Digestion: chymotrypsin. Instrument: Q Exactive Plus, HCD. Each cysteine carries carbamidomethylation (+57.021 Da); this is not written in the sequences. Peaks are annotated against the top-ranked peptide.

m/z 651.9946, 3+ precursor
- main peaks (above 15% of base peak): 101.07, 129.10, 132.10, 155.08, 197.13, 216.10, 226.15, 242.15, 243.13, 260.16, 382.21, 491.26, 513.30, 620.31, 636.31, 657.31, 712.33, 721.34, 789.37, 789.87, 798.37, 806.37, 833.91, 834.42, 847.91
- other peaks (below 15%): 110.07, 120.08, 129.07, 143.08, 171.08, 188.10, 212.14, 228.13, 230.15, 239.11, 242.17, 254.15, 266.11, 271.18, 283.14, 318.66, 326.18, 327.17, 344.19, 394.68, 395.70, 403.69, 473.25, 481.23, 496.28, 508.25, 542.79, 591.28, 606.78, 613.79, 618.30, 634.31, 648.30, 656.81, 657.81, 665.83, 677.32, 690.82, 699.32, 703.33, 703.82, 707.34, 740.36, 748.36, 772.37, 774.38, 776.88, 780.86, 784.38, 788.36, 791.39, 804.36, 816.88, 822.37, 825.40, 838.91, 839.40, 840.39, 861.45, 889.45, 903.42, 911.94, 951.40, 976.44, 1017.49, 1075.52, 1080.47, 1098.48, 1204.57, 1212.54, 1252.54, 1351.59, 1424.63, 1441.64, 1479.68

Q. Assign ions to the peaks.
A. 132.10 y1 +L; 260.16 y2 +Q; 513.30 y5 +PGV; 216.10 b2 +NT; 344.19 b3 +K; 491.26 b4 +F; 620.31 b5 +E; 677.32 b6 +G; 806.37 b7 +E; 403.69 b7++; 903.42 b8 +P; 1075.52 b10 +AT; 606.78 b11++ +H; 657.31 b12++ +T; 721.34 b13++ +Q; 798.37 b15++ +PG; 847.91 b16++ +V; 911.94 b17++ +Q; 242.15 y2-H2O; 243.13 y2-NH3; 496.28 y5-NH3; 861.45 y8-H2O; 326.18 b3-H2O; 327.17 b3-NH3; 473.25 b4-H2O; 788.36 b7-H2O; 394.68 b7-H2O++; 648.30 b12-H2O++; 1424.63 b13-NH3; 712.33 b13-H2O++; 789.37 b15-H2O++; 789.87 b15-NH3++; 838.91 b16-H2O++; 839.40 b16-NH3++; 188.10 a2; 155.08 internal PG; 212.14 internal TK-H2O; 228.13 internal VQ; 230.15 internal TK; 239.11 internal TH; 254.15 internal PGV; 283.14 internal QPG; 382.21 internal QPGV; 508.25 internal PATHT; 636.31 internal PATHTQ; 101.07 imm Q; 110.07 imm H; 120.08 imm F

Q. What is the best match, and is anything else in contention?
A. NTKFEGEPATHTQPGVQL (0.99)